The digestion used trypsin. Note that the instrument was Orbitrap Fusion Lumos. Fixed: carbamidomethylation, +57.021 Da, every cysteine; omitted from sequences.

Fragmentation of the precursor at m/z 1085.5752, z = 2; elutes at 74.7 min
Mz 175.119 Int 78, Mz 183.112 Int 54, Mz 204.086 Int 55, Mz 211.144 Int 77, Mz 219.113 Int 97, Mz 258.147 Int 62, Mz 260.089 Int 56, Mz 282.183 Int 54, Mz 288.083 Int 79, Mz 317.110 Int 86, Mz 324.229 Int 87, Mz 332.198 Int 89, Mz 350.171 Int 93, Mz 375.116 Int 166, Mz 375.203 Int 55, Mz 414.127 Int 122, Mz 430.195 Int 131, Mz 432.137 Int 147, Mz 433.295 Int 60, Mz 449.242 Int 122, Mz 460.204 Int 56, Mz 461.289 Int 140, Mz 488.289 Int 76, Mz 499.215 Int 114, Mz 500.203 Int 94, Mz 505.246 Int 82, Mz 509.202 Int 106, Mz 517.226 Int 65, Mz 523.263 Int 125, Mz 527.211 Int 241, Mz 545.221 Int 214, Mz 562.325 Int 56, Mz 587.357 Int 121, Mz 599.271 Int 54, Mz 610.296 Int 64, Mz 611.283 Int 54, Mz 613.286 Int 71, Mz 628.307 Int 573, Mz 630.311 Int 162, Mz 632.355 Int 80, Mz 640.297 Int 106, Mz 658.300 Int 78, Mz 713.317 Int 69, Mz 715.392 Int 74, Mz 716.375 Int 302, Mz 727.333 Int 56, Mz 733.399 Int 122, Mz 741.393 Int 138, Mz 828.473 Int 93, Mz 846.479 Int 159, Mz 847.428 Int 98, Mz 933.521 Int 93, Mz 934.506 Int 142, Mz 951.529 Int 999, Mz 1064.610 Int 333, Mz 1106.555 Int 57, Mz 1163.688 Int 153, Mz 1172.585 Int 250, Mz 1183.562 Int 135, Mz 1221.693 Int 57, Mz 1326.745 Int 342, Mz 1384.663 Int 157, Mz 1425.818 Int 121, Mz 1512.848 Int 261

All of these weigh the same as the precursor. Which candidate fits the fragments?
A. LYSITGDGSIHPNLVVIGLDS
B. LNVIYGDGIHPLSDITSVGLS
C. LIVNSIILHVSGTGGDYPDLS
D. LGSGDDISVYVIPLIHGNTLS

Best fit: D

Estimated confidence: confident
Fragment ions: 211.144 is int IP; 258.147 is b(3); 260.089 is int SGD; 288.083 is int GDD; 317.110 is int GSGD; 324.229 is int IPL; 350.171 is int SVY; 375.116 is int SGDD; 430.195 is b(5); 449.242 is int SVYV; 461.289 is int PLIH; 517.226 is a(6); 527.211 is b(6)-H2O; 545.221 is b(6); 610.296 is y(6)-H2O; 611.283 is y(6)-NH3; 628.307 is y(6); 630.311 is a(7); 632.355 is int PLIHGN; 640.297 is b(7)-H2O; 658.300 is b(7); 727.333 is b(8)-H2O; 741.393 is y(7); 933.521 is y(9)-H2O; 934.506 is y(9)-NH3; 951.529 is y(9); 1064.610 is y(10); 1163.688 is y(11); 1326.745 is y(12); 1425.818 is y(13); 1512.848 is y(14)